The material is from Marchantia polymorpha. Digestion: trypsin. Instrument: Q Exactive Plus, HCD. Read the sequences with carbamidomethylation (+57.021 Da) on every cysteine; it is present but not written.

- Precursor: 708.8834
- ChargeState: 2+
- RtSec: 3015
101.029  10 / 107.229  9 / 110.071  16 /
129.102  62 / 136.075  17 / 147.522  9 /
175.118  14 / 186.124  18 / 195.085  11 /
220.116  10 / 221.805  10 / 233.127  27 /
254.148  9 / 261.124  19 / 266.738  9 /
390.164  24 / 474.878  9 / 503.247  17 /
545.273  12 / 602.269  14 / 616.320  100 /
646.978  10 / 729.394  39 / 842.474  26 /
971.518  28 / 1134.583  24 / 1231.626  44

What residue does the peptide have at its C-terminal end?
Arginine [R].

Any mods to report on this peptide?
No, none.

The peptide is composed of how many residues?
Length: 13 residues.

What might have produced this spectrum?
GKPYELLAQNAGR
Conf.: 0.99
Other contenders: -

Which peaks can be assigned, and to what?
Y immonium = 136.075, y_1 = 175.118, b_2 = 186.124, internal-PYE = 390.164, internal-PYEL = 503.247, y_5 = 545.273, y_6 = 616.320, y_7 = 729.394, y_8 = 842.474, y_9 = 971.518, y_10 = 1134.583, y_11 = 1231.626

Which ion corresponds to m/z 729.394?
m/z 729.394 corresponds to y_7, i.e. the last 7 residues (LAQNAGR), charge 1+.

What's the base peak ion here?
m/z 616.320 corresponds to y_6, i.e. the last 6 residues (AQNAGR), charge 1+.

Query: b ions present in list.
b2.

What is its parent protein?
Probable ATP-dependent 6-phosphofructokinase (AXG93_2528s1340, A0A176WNN5), residues 519 to 531.